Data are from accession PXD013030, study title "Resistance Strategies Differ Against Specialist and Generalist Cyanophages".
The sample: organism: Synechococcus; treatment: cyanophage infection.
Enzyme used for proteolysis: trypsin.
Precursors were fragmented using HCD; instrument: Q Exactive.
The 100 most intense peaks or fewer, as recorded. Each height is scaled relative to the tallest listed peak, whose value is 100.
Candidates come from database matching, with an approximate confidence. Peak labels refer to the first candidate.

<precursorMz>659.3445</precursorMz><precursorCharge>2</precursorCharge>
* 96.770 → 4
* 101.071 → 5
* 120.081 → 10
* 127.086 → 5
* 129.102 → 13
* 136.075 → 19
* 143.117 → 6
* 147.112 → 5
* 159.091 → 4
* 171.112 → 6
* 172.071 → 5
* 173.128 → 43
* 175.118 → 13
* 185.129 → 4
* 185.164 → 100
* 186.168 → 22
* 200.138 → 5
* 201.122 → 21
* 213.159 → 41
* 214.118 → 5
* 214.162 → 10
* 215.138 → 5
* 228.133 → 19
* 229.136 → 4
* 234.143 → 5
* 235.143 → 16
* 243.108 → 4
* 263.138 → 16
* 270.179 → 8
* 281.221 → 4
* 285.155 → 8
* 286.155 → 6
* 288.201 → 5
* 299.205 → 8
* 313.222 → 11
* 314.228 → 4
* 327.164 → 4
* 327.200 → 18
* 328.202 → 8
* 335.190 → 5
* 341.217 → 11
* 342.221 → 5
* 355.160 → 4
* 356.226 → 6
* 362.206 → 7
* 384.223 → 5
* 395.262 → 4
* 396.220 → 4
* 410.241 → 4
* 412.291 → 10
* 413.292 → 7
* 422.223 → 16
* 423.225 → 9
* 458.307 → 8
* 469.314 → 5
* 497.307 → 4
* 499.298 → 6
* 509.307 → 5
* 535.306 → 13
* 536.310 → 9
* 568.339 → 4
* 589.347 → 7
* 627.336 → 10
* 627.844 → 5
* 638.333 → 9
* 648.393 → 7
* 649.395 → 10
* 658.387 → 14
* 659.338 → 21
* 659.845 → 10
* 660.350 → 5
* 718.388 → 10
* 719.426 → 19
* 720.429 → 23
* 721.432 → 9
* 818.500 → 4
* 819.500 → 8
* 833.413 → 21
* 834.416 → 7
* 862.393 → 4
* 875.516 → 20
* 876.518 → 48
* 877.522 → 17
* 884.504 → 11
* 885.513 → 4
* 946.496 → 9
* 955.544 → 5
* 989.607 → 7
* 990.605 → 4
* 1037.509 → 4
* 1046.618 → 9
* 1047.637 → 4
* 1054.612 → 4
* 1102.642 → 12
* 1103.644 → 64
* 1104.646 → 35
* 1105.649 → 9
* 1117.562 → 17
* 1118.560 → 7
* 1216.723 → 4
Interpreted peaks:
a(2): 173.128
y(1): 175.118
b(2): 201.122
y(2): 288.201
b(4)-NH3: 355.160
y(4): 458.307
y(5): 589.347
p++: 659.338
p++ isotope: 659.845
p++ 2nd isotope: 660.350
y(6): 718.388
y(7): 833.413
y(7) isotope: 834.416
y(8): 946.496
y(10): 1117.562
y(10) isotope: 1118.560
Candidate: SLGNLDEMGIIR [very strong]
Mods: none
Chemical formula: C55H96N16O19S
Theoretical neutral mass: 1316.6758 Da
Mass error: -1.1 ppm
Share of listed intensity explained: 18%
Observed mass: 1316.674 Da
Termini: one end was not made by the enzyme